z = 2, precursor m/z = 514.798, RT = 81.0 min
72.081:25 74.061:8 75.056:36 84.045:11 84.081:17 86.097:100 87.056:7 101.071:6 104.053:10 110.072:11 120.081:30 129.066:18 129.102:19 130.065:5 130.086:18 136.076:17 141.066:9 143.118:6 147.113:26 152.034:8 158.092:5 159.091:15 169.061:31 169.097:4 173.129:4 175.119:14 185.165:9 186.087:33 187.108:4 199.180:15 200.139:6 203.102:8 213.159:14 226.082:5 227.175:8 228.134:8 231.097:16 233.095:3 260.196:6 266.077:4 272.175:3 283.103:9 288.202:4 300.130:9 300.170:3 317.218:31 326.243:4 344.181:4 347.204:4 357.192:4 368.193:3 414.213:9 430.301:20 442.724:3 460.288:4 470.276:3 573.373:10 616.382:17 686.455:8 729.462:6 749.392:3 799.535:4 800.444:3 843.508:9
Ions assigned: 147.113 [y1+ +K], 260.196 [y2+ +I], 317.218 [y3+ +G], 430.301 [y4+ +I], 616.382 [y5+ +W], 729.462 [y6+ +L], 843.508 [y7+ +N], 186.087 [b2+ +GQ], 300.130 [b3+ +N], 129.102 [y1-H2O+], 130.086 [y1-NH3+], 169.061 [b2-NH3+], 283.103 [b3-NH3+], 158.092 [a2+], 200.139 [int NL-CO], 228.134 [int NL], 272.175 [int LW-CO], 300.170 [int LW], 357.192 [int WIG], 414.213 [int NLW], 470.276 [int LWIG], 84.045 [immonium Q-NH3], 84.081 [immonium K-NH3], 86.097 [immonium L/I], 87.056 [immonium N], 101.071 [immonium Q], 159.091 [immonium W]
Peptide: GQNLWIGIK
ID confidence: near certain
PTMs: none; Chemical formula: C48H77N13O12; Precursor neutral mass: 1027.581 Da; Residues whose order the peaks leave open: G1-Q2

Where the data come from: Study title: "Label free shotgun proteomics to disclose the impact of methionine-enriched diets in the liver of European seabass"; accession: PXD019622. The sample under study is from Dicentrarchus labrax. Proteolysis: trypsin. Analysis was carried out on Q Exactive.